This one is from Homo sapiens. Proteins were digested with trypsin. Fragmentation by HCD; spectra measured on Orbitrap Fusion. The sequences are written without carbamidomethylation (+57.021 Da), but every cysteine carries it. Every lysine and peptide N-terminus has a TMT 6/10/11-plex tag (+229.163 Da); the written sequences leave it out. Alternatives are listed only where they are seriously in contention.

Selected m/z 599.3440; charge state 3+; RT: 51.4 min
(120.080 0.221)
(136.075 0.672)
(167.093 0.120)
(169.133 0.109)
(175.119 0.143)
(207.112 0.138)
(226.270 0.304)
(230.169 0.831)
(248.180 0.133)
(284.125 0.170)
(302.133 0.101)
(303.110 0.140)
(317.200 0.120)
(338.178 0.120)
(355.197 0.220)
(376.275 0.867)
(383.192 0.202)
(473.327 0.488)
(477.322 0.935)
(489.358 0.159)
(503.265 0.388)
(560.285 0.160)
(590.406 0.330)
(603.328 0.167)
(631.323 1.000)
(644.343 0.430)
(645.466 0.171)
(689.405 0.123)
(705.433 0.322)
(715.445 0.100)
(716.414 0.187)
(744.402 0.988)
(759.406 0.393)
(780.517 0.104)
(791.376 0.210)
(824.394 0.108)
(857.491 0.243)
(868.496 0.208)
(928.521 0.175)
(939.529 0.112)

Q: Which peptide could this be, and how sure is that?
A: SAN[Deamidated]GAILAYDITK (confidence 98%)

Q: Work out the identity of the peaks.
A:
ion	m/z
immonium Y	136.075
whole tag	230.169
b(1)	317.200
y(1)	376.275
y(2)	477.322
b(3)	503.265
b(4)	560.285
y(3)	590.406
a(5)	603.328
b(5)	631.323
y(4)	705.433
a(6)	716.414
b(6)	744.402
b(7)	857.491
y(5)	868.496
b(8)	928.521
y(6)	939.529

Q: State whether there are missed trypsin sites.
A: No missed cleavages.

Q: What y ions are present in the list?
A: y1, y2, y3, y4, y5 and y6.

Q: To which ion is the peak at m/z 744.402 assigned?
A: Assignment for m/z 744.402: b(6), i.e. the first 6 residues (SANGAI), charge 1+.